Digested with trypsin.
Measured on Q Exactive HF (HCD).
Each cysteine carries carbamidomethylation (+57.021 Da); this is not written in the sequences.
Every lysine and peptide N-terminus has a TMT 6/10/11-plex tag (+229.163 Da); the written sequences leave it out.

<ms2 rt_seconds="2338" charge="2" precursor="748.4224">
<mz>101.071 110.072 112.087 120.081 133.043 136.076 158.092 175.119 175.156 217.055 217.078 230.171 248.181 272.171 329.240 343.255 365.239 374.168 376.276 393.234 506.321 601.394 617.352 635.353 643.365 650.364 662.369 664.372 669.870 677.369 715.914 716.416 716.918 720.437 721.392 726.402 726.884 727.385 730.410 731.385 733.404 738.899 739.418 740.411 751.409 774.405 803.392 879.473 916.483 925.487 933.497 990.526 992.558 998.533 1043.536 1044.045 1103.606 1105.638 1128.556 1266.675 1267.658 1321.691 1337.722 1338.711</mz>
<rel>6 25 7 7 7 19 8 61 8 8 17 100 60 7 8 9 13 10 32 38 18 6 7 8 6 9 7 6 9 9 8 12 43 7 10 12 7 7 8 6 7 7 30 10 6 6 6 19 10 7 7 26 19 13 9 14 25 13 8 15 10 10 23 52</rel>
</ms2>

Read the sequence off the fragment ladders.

The uncharged mass of the precursor at m/z 748.4224 (2+) is 1494.830 Da.

Reading the y ions from the C-terminus, with water plus a proton (19.018) as the start:
y1 175.119: +156.101 = R
y ion 617.352: +442.233 = an open gap
y ion 933.497: +316.145 = tentatively C(+57.02) + R, order unknown
y ion 990.526: +57.029 = G
y ion 1103.606: +113.080 = L/I
From the end of the y ladder to the whole peptide (MH+): 392.23 = Y with the terminal +229.16

b ladder, starting at 1.007 for a proton, read from the N-terminus:
b1 393.234: +392.227 = Y with the terminal +229.16
b2 506.321: +113.087 = L/I
b4 650.364: +144.043 = tentatively G + S, order unknown
b5 751.409: +101.045 = T
b6 879.473: +128.064 = Q
b7 992.558: +113.085 = L/I
b8 1105.638: +113.080 = L/I
What is left from the last b ion to MH+ less water: 372.19 = an open gap

b 650.364 plus y 933.497 differs from the neutral mass plus two protons by 87.02 = S
b 1105.638 plus y 175.119 differs from the neutral mass plus two protons by 216.09 = tentatively D + T, or E + S, order unknown

So far the sequence reads YLGSTQLL<216.09>R, with masses in place of the unread parts. I and L are not distinguished.

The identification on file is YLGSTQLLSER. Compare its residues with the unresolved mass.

SE accounts for the 216.09 gap (calc. 216.075).
Whole peptide: calculated 1494.824 Da, measured 1494.830.

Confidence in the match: 99%
Annotation: imm(Q) 101.071; imm(R-NH3) 112.087; imm(Y) 136.076; y1-NH3 158.092; y1 175.119; whole tag 230.171; a1 365.239; y3-NH3 374.168; b1 393.234; b2 506.321; y5 617.352; b4 650.364; b5-H2O 733.404; p-H2O^2 739.418; b5 751.409; b6 879.473; y8-NH3 916.483; y8 933.497; y9 990.526; b7 992.558; y10 1103.606; b8 1105.638